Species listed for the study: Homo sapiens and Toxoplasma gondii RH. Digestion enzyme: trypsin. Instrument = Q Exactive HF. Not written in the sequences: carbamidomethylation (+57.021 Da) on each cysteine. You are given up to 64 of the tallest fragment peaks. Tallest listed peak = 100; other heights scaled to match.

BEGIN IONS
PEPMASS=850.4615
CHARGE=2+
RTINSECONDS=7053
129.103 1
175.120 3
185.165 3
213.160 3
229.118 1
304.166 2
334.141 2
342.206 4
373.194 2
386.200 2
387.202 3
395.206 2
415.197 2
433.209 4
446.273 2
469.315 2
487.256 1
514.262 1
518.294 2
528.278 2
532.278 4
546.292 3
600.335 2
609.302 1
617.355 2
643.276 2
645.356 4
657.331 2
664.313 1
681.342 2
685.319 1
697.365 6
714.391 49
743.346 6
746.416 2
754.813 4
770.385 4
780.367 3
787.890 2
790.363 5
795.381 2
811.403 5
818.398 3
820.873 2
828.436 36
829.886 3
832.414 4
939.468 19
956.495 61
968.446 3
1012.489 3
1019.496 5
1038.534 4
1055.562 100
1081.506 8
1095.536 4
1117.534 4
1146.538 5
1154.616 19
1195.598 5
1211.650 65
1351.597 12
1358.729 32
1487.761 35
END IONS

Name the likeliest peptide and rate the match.
IVEFGVVQNPGNGLTR
ID confidence: secure, 99%
Lower-ranked matches: none found

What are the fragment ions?
* 1055.562 = y10
* 1211.650 = y12
* 956.495 = y9
* 714.391 = y7
* 828.436 = y8
* 1487.761 = y14
* 1358.729 = y13
* 939.468 = y9-NH3
* 1154.616 = y11
* 697.365 = y7-NH3
* 811.403 = y8-NH3
* 433.209 = int VEFG
* 645.356 = b6
* 1038.534 = y10-NH3
* 342.206 = b3
* 546.292 = b5
* 185.165 = a2
* 213.160 = b2
* 175.120 = y1
* 304.166 = int FGV
* 446.273 = y4
* 528.278 = y10^2+
* 334.141 = int EFG
* 229.118 = int VE

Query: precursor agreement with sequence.
The error is +1.8 ppm relative to the theoretical m/z of 850.4599.